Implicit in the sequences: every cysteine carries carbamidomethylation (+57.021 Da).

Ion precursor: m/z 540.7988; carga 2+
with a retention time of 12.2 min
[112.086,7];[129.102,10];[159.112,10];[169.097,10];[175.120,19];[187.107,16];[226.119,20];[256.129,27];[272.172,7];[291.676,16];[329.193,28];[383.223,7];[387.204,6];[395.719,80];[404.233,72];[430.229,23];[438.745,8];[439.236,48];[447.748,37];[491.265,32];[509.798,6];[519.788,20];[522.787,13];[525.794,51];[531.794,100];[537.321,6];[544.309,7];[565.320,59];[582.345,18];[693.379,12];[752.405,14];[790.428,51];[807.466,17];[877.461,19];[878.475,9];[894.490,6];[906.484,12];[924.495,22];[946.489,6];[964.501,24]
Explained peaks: 112.09 is imm(R-NH3); 159.11 is a2; 169.10 is b2-H2O; 175.12 is y1; 187.11 is b2; 226.12 is internal-PQ; 256.13 is b3-H2O; 272.17 is y2; 291.68 is y5²⁺; 329.19 is y3; 395.72 is y7-NH3²⁺; 404.23 is y7²⁺; 438.75 is y8-H2O²⁺; 439.24 is y8-NH3²⁺; 447.75 is y8²⁺; 491.27 is y9²⁺; 531.79 is parent-H2O²⁺; 565.32 is y5-NH3; 582.35 is y5; 693.38 is y6-NH3; 752.41 is b7; 790.43 is y7-NH3; 807.47 is y7; 877.46 is y8-NH3; 894.49 is y8; 906.48 is b9; 964.50 is y9-NH3
Best match: VSSPQPRGPR (prob. 0.99)
Mods: none | Formula: C45H77N17O14 | Calculated monoisotopic mass: 1079.5836 Da | Bond coverage: 7 of 9 | Neutral mass: 1079.583 Da

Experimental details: The peptide ions were fragmented by HCD. These are synthetic peptides, not a digest.